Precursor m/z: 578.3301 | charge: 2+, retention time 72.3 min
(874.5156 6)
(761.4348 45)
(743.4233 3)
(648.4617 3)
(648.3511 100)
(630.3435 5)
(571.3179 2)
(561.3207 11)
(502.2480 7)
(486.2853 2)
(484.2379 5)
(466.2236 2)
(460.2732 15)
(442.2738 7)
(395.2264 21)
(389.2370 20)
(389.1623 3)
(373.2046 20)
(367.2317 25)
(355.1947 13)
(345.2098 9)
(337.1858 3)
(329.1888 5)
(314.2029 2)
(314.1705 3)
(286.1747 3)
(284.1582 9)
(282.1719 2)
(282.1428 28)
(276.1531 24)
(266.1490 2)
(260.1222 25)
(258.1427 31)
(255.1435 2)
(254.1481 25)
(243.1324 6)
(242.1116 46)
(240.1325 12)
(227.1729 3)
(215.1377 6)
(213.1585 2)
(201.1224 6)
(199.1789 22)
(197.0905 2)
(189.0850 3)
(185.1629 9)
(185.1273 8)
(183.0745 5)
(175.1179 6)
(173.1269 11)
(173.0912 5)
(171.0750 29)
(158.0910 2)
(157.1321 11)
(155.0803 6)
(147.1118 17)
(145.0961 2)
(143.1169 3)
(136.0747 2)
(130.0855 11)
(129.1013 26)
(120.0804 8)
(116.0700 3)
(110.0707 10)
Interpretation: (-17.03)-QAVLISTALEK
Est. probability: 0.99
Error: -7.8 ppm
Intensity explained: 84%
Bond coverage: 9 of 10
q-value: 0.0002
Protein: BldKB, putative ABC transport system lipoprotein (bldKB, Q93IU2)
Neutral mass: 1154.646 Da
Order not fixed by the main ion series: Q1-A2
Assigned peaks: 129.1013: y1-H2O, 130.0855: y1-NH3, 145.0961: int(TA-CO), 147.1118: y1, 155.0803: a2, 157.1321: int(AL-CO), 171.0750: int(ST-H2O), 173.0912: int(TA), 173.1269: int(IS-CO), 183.0745: b2, 185.1273: int(AL), 185.1629: int(VL-CO), 189.0850: int(ST), 199.1789: int(LI-CO), 201.1224: int(IS), 213.1585: int(VL), 215.1377: int(LE-CO), 227.1729: int(LI), 242.1116: int(STA-H2O), 243.1324: int(LE), 254.1481: a3, 258.1427: y2-H2O, 260.1222: int(STA), 276.1531: y2, 282.1428: b3, 286.1747: int(TAL), 314.1705: int(ALE), 314.2029: int(LIS), 367.2317: a4, 373.2046: int(ISTA), 389.2370: y3, 395.2264: b4, 460.2732: y4, 561.3207: y5, 630.3435: y6-H2O, 648.3511: y6, 743.4233: y7-H2O, 761.4348: y7, 874.5156: y8

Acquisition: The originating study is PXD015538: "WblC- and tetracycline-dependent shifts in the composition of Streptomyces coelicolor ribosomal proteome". organism=Streptomyces coelicolor A3(2). Sample conditions: strain: A3(2); material: 70S ribosome fraction; genotype: wild type; treatment: untreated. Proteins were proteolysed with trypsin. Fragmentation by HCD; spectra measured on Q Exactive.